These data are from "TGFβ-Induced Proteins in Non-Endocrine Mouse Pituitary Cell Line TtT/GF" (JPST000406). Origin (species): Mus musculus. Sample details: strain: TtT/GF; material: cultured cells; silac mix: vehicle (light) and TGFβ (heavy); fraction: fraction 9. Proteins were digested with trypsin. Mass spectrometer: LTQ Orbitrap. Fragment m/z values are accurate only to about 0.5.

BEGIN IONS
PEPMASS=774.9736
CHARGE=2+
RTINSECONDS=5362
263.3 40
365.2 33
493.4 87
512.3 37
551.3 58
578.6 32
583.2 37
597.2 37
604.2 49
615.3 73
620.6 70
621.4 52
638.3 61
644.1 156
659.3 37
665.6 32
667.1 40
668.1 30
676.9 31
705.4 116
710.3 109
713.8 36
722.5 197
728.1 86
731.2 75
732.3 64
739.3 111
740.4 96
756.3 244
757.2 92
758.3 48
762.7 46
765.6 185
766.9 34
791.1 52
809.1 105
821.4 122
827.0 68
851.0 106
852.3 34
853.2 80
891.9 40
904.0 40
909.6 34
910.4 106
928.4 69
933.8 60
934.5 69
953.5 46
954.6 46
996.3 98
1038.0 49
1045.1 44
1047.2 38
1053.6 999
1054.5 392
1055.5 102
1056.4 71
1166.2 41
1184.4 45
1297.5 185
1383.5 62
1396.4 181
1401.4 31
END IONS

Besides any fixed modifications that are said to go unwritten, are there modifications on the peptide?
Yes, it is modified: a heavy SILAC label on K14.

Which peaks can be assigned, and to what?
y3 365.2
y4 493.4
y6 722.5
y7 821.4
y8 934.5
b6 615.3
b7 728.1
b9 928.4
b11 1184.4
b12 1297.5
b13 1396.4
y5-NH3 604.2
b6-H2O 597.2
b7-H2O 710.3
b9-H2O 910.4
p-H2O 2+ 765.6

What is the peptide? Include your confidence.
ITSEALLVTQQLVK[Label:13C(6)], high, 99%

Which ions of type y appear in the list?
y3, y4, y6, y7 and y8.